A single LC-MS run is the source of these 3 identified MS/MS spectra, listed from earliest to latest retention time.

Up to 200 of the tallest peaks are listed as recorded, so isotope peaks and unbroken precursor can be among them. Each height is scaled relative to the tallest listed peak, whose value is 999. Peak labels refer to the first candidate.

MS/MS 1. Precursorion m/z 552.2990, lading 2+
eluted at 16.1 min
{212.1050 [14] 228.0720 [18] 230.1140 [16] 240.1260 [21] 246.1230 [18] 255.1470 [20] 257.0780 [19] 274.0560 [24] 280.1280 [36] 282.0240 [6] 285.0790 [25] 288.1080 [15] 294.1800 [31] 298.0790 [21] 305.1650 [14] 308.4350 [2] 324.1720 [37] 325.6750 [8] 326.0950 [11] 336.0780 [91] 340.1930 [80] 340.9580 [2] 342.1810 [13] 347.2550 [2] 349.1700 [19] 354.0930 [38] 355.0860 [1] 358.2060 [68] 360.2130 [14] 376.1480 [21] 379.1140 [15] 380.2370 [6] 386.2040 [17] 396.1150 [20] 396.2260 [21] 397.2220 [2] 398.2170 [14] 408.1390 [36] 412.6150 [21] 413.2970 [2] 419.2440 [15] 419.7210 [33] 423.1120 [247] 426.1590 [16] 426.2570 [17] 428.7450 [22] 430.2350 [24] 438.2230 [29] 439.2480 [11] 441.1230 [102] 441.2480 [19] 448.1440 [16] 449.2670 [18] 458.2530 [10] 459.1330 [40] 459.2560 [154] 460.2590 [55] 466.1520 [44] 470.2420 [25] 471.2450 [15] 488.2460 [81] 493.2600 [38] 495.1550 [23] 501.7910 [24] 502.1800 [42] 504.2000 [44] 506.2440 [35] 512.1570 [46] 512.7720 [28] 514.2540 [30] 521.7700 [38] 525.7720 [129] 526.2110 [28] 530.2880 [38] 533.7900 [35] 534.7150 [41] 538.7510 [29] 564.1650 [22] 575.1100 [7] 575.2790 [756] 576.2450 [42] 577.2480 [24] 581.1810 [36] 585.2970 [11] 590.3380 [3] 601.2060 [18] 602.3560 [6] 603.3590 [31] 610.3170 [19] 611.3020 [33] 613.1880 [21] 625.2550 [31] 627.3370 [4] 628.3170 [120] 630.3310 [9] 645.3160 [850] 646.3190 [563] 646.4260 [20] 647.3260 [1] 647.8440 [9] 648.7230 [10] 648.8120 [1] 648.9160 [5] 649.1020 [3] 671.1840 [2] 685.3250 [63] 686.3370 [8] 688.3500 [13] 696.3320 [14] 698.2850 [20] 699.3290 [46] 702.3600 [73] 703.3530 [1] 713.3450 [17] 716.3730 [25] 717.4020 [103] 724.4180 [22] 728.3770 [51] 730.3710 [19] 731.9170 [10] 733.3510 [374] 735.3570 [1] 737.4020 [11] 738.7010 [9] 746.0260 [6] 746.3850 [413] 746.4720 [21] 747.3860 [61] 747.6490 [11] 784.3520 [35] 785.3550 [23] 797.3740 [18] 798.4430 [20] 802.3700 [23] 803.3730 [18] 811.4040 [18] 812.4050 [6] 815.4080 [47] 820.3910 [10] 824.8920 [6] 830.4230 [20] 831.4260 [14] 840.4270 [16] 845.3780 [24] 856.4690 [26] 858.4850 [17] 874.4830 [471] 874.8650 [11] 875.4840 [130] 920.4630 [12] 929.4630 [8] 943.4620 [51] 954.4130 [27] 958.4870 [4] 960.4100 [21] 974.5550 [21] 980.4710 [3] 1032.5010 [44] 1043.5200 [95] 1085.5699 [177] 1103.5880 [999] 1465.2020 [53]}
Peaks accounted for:
- b_2-H2O, 212.1050
- b_2, 230.1140
- b_3-H2O, 340.1930
- b_3, 358.2060
- y_3, 419.2440
- y_7-H2O^2, 428.7450
- b_4-H2O, 441.2480
- b_4, 459.2560
- b_4 M+1, 460.2590
- y_8-NH3^2, 493.2600
- y_5-H2O, 627.3370
- y_5-NH3, 628.3170
- y_6-H2O, 728.3770
- y_6, 746.3850
- y_6 M+1, 747.3860
- b_7, 798.4430
- y_7-H2O, 856.4690
- y_7, 874.4830
- y_7 M+1, 875.4840
- precursor, 1103.5880
Likeliest peptide: TQKTPELMR
Assignment confidence: 95%
Elemental formula: C46H82N14O15S
Calculated mass: 1102.5805 Da
Intensity explained: 31%

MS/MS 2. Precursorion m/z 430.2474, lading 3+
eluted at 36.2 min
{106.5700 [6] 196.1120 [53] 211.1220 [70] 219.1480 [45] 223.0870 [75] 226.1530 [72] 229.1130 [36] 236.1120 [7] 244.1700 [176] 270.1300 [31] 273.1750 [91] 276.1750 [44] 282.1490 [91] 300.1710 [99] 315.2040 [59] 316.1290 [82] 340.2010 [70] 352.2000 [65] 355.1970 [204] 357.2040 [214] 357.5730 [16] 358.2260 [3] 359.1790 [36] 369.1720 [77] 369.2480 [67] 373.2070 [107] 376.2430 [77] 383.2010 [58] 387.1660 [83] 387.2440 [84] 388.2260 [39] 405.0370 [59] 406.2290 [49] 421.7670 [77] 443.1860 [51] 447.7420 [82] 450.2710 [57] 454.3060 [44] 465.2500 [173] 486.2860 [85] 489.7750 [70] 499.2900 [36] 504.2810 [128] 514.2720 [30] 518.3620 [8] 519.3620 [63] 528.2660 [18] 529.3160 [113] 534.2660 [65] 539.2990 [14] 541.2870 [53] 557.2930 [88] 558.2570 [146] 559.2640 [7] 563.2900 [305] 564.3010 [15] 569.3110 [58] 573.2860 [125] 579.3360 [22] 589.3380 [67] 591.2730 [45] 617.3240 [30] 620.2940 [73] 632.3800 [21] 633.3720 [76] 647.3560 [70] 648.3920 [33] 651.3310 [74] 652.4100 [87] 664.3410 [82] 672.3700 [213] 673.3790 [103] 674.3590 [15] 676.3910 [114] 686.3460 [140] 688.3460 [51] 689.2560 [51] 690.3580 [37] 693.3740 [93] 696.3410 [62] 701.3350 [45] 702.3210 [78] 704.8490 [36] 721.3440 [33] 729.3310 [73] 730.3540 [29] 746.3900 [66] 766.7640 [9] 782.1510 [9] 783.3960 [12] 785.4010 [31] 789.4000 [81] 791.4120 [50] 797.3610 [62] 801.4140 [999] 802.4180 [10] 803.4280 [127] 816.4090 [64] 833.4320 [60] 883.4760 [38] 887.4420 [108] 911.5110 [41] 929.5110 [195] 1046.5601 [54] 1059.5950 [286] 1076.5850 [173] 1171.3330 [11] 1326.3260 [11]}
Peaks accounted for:
- y_2-H2O, 226.1530
- y_2, 244.1700
- y_3-H2O, 355.1970
- y_3, 373.2070
- y_7^2, 465.2500
- y_4, 486.2860
- internal VFKE, 504.2810
- internal EWIE, 558.2570
- internal EWIE M+1, 559.2640
- y_5, 672.3700
- y_5 M+1, 673.3790
- y_6-H2O, 783.3960
- y_6, 801.4140
- y_6 M+1, 802.4180
- y_7-H2O, 911.5110
- y_7, 929.5110
- y_8, 1076.5850
Likeliest peptide: IVFKEWIEPK
Assignment confidence: 99%
Elemental formula: C64H97N13O15
Calculated mass: 1287.7227 Da
Intensity explained: 33%

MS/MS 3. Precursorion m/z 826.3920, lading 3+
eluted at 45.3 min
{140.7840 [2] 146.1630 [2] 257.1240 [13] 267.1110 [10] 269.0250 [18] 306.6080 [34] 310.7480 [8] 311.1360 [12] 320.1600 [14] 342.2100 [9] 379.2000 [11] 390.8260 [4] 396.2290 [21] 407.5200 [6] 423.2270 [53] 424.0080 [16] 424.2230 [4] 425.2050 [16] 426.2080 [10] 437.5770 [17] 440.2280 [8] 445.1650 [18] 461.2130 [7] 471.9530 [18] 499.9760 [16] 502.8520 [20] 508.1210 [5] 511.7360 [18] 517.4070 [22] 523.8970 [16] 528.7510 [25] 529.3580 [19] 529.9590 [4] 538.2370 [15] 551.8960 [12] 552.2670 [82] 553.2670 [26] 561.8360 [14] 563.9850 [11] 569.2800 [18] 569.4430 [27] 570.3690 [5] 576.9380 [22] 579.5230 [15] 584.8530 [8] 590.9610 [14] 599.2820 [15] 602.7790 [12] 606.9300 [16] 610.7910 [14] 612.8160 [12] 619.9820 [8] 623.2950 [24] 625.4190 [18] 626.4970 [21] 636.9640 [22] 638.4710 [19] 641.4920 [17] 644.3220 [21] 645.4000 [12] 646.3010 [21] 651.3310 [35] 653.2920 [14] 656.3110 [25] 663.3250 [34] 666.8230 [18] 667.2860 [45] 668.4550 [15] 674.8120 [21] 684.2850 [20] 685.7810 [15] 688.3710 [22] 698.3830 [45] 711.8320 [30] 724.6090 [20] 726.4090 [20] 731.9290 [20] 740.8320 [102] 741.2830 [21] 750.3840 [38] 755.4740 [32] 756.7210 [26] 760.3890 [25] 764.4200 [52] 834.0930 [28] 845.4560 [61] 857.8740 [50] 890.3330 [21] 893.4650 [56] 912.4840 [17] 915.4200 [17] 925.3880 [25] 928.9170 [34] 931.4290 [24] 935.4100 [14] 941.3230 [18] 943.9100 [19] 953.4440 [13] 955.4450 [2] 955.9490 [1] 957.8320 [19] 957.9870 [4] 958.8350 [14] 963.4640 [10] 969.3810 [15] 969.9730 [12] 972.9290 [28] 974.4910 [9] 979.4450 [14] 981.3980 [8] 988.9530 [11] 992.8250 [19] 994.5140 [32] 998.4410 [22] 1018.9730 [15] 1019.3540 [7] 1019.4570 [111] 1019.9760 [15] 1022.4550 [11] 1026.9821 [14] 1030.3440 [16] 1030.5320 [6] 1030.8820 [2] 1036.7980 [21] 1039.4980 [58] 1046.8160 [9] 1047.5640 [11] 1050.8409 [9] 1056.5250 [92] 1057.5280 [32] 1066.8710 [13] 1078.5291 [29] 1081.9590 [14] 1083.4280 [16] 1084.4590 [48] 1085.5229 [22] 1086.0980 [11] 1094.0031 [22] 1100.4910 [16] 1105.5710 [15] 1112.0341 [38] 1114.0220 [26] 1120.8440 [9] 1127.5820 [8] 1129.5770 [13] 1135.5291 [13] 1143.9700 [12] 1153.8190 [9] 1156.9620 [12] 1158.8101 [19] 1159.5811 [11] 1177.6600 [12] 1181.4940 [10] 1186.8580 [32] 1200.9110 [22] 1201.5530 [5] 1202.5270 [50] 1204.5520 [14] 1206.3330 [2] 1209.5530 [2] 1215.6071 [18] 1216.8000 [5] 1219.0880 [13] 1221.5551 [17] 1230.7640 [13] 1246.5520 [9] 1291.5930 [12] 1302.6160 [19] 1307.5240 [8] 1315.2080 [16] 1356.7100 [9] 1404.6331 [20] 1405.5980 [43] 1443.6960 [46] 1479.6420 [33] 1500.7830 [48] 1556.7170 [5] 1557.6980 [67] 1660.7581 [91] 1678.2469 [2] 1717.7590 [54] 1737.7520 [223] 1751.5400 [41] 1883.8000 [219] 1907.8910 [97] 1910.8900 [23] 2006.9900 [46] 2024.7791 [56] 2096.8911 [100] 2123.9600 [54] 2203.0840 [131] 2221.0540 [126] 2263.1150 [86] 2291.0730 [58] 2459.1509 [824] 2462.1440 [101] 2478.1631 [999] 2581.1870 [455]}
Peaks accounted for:
- b_2, 257.1240
- b_3-NH3, 311.1360
- y_3, 423.2270
- b_4-NH3, 424.2230
- b_9^2, 528.7510
- y_4, 552.2670
- y_4 M+1, 553.2670
- y_5, 651.3310
- b_11-NH3^2, 667.2860
- y_6, 764.4200
- y_7, 893.4650
- b_16^2, 963.4640
- y_16^2, 1018.9730
- b_17-NH3^2, 1019.4570
- y_8-NH3, 1039.4980
- y_8, 1056.5250
- y_8 M+1, 1057.5280
- y_9, 1127.5820
- b_10-H2O, 1201.5530
- b_10-NH3, 1202.5270
- b_12-NH3, 1404.6331
- y_15, 1907.8910
- y_18, 2221.0540
Likeliest peptide: QQALENDEKYMAYEIVEFEK
Assignment confidence: 90%
Elemental formula: C110H165N25O38S
Calculated mass: 2476.1468 Da
Intensity explained: 14%

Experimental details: This one is from Flavobacterium johnsoniae. The protease here was trypsin. The data come from timsTOF Pro.